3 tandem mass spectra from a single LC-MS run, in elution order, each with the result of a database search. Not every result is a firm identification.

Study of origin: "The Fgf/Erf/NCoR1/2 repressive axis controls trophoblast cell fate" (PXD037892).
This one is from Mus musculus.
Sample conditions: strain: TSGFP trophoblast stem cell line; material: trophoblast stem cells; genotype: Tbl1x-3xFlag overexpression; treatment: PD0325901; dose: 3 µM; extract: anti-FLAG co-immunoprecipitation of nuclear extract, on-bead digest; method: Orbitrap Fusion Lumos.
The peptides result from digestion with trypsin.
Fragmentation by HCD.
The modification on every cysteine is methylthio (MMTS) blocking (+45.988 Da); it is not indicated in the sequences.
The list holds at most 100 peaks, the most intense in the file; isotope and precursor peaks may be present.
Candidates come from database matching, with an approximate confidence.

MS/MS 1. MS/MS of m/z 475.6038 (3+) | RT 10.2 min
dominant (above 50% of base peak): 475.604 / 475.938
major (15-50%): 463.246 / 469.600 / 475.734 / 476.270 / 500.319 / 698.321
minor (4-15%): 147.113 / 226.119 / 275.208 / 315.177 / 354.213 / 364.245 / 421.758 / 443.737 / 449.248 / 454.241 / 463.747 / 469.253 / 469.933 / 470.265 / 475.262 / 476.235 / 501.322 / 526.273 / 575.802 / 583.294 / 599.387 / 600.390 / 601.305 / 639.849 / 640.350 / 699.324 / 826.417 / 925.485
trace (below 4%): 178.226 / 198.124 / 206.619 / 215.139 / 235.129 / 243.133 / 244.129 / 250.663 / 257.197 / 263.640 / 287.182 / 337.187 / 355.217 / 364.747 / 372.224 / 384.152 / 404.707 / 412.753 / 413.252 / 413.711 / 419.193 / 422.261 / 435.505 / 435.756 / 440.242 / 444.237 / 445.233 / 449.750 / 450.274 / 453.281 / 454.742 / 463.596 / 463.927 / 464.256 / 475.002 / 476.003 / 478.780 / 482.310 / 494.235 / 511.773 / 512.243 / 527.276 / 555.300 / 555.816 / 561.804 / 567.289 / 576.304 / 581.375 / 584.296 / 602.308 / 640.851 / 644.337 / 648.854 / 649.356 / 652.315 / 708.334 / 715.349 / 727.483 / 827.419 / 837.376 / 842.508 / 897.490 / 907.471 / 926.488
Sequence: not identified

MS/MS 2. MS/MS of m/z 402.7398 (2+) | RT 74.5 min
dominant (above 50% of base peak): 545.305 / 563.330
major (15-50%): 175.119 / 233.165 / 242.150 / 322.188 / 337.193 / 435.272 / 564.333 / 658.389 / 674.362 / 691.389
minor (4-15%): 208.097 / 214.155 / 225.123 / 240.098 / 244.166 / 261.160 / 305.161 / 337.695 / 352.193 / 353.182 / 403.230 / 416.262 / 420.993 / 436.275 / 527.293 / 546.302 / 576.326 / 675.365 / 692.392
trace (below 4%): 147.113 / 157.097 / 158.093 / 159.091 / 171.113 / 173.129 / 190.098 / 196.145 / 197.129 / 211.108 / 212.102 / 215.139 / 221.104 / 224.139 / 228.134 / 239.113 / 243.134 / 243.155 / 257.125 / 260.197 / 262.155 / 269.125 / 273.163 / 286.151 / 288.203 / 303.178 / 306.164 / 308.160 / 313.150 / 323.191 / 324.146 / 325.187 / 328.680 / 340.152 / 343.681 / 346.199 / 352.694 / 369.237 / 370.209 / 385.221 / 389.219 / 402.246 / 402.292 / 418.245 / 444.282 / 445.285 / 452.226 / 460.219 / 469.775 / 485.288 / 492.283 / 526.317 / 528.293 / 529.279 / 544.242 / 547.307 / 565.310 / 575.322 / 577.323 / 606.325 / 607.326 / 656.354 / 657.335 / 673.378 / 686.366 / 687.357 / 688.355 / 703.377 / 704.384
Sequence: AVAFLQR, less likely or IGAFQIR, less likely
Fragment assignments, taking the likeliest candidate:
y(1)-NH3	158.093
b(2)	171.113
y(1)	175.119
a(3)	214.155
b(3)-H2O	224.139
b(3)	242.150
b(3) isotope	243.155
y(2)-NH3	286.151
y(2)	303.178
b(4)	389.219
y(3)	416.262
y(4)	563.330
y(4) isotope	564.333

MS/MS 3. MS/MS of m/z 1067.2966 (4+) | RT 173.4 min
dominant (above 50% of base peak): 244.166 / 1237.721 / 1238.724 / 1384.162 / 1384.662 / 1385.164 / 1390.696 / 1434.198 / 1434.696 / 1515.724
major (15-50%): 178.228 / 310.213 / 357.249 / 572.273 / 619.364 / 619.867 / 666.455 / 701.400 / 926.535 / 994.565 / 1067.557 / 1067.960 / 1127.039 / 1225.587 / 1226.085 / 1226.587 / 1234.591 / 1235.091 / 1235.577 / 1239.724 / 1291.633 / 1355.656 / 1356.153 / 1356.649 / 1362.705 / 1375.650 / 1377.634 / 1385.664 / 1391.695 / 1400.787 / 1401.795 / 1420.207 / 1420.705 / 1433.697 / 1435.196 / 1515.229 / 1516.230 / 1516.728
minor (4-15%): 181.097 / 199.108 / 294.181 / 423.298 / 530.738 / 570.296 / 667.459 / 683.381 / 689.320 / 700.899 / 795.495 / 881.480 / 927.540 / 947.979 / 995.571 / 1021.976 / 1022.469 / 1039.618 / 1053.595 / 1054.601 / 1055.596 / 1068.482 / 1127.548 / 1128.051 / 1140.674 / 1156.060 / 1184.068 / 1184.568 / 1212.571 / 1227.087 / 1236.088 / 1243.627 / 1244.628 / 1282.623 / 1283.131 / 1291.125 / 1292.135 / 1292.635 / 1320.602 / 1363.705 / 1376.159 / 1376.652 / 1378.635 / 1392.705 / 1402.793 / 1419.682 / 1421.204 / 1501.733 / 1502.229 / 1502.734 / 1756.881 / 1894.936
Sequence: unknown